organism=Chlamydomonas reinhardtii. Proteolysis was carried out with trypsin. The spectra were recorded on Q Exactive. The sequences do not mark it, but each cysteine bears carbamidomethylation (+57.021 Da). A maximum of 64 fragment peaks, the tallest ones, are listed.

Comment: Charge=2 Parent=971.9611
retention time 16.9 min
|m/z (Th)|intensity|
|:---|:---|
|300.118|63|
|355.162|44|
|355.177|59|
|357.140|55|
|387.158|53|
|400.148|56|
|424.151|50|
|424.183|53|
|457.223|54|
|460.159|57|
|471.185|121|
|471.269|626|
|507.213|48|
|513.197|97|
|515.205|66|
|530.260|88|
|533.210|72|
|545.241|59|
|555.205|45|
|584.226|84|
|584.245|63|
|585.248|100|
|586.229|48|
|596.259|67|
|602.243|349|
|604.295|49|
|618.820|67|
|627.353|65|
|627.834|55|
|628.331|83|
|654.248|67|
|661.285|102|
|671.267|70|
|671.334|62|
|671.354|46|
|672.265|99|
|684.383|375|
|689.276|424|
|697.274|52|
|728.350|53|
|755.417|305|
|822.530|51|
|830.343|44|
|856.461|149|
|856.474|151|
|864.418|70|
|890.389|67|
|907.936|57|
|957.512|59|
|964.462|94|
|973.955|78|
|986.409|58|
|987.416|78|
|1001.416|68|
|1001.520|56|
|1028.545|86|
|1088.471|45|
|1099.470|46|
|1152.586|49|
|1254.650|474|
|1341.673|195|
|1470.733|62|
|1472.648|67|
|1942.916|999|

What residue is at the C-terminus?
Arginine [R].

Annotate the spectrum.
471.269 is y5+, 584.226 is b7-H2O+, 602.243 is b7+, 618.820 is y14-H2O++, 627.353 is y7+, 627.834 is y14++, 628.331 is y14++ 13C, 661.285 is a8+, 671.267 is b8-H2O+, 671.334 is y15++, 684.383 is y8+, 689.276 is b8+, 755.417 is y9+, 856.461 is y10+, 864.418 is y19++, 907.936 is y20++, 957.512 is y11+, 986.409 is b11+, 1028.545 is y12+, 1254.650 is y14+, 1341.673 is y15+, 1470.733 is y16+, 1472.648 is b17+, 1942.916 is precursor+

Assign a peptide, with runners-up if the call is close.
GASDAAESPEATTAGGVPAAGR [99%]

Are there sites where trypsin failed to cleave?
No missed cleavages.

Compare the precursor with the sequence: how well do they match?
Calc. m/z 971.9587, error +2.5 ppm.